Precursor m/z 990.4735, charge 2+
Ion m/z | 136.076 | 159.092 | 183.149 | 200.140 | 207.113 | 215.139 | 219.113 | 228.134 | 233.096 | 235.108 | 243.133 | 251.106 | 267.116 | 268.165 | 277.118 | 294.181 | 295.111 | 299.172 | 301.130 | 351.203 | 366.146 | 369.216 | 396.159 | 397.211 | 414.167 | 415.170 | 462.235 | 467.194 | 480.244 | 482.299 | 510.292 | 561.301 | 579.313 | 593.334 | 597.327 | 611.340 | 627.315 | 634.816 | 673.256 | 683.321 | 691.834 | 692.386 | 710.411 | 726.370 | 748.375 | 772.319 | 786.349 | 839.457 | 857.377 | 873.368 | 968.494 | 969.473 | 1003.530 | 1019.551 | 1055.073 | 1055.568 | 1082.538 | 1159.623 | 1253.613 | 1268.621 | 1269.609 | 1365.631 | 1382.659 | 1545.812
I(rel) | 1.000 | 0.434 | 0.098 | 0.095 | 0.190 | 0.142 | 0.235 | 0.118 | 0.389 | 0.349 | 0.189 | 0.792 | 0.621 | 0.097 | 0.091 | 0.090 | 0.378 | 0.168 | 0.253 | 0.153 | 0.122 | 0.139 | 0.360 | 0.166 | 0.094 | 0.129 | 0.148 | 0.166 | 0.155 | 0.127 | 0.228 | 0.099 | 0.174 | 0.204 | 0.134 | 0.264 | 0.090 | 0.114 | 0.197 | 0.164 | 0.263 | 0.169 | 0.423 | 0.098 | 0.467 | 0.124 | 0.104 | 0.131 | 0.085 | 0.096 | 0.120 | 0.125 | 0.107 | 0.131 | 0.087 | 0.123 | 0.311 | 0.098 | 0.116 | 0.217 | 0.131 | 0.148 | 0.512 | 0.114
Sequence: IEGPLTVEENWNIAYMT
ID confidence: very high
Modifications: none
Explained intensity: 69%
Backbone bonds with an ion: 12 of 16
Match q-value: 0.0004
Source protein: Proteasome subunit beta (PSYICH_LOCUS11478, A0A9P0GIV4)
Position in protein: 238-254
Taxon: Psylliodes chrysocephalus
Order taken from the database: I1-E2, G3-P4, I13-A14, M16-T17
Fragment matches: 136.076 is imm(Y); 159.092 is imm(W); 200.140 is int(NI-CO); 207.113 is int(AY-CO); 215.139 is a2; 228.134 is int(NI); 233.096 is y2-H2O; 235.108 is int(AY); 243.133 is b2; 251.106 is y2; 267.116 is int(YM-CO); 268.165 is int(GPL); 295.111 is int(YM); 299.172 is int(NIA); 301.130 is int(NW); 366.146 is int(AYM); 369.216 is a4; 396.159 is y3-H2O; 397.211 is b4; 414.167 is y3; 415.170 is int(NWN); 462.235 is int(NIAY); 467.194 is y4-H2O; 482.299 is a5; 510.292 is b5; 593.334 is b6-H2O; 611.340 is b6; 710.411 is b7; 839.457 is b8; 968.494 is b9; 1082.538 is b10; 1268.621 is b11; 1365.631 is b12-NH3; 1382.659 is b12

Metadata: The sample derives from Psylliodes chrysocephalus. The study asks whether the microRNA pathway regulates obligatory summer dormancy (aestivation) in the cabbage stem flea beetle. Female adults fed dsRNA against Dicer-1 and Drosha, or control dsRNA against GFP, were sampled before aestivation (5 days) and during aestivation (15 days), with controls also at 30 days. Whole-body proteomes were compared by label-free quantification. Recorded for this sample: material: whole body, adult females (pool of 4). The protein sample was treated with trypsin for digestion. Instrument = Q Exactive; fragmentation = HCD.